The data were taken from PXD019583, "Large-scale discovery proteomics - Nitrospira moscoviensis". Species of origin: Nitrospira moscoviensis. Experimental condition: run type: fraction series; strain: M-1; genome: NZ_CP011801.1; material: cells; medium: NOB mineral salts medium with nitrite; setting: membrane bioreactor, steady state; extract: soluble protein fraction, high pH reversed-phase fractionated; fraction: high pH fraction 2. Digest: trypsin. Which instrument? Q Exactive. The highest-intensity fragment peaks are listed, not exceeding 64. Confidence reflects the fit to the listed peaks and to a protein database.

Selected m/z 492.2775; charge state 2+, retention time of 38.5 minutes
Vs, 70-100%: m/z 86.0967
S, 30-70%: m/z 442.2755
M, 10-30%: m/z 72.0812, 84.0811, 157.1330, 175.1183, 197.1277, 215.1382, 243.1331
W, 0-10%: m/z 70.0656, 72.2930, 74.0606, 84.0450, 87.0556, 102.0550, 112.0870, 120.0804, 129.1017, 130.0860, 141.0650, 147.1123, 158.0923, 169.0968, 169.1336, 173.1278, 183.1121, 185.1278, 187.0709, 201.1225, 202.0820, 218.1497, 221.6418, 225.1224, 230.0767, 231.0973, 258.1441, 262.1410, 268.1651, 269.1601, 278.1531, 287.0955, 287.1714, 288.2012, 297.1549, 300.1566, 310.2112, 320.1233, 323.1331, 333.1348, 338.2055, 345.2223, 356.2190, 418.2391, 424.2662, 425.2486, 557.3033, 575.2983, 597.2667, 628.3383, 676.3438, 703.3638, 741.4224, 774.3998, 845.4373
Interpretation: ELLADPAVR
Match probability: 0.99
Formula: C43H74N12O14
Calculated mass: 982.5447 Da
Precursor mass error: -4.4 ppm
Intensity explained: 75%
Bond coverage: 6 of 8
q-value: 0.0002
From protein: Uncharacterized protein (NITMOv2_1058, A0A0K2G9F8)
Organism: Nitrospira moscoviensis
Observed mass: 982.540 Da
Ion assignments: 175.1183: y1 | 345.2223: y3 | 442.2755: y4 | 221.6418: y4(2+) | 557.3033: y5 | 628.3383: y6 | 741.4224: y7 | 243.1331: b2 | 356.2190: b3 | 158.0923: y1-17 | 424.2662: y4-18 | 425.2486: y4-17 | 225.1224: b2-18 | 338.2055: b3-18 | 102.0550: a1 | 215.1382: a2 | 157.1330: int LA-28 | 169.0968: int PA | 185.1278: int LA | 187.0709: int AD | 268.1651: int PAV | 300.1566: int LAD | 70.0656: imm P | 72.0812: imm V | 84.0450: imm E-18 | 86.0967: imm L/I | 112.0870: imm R-17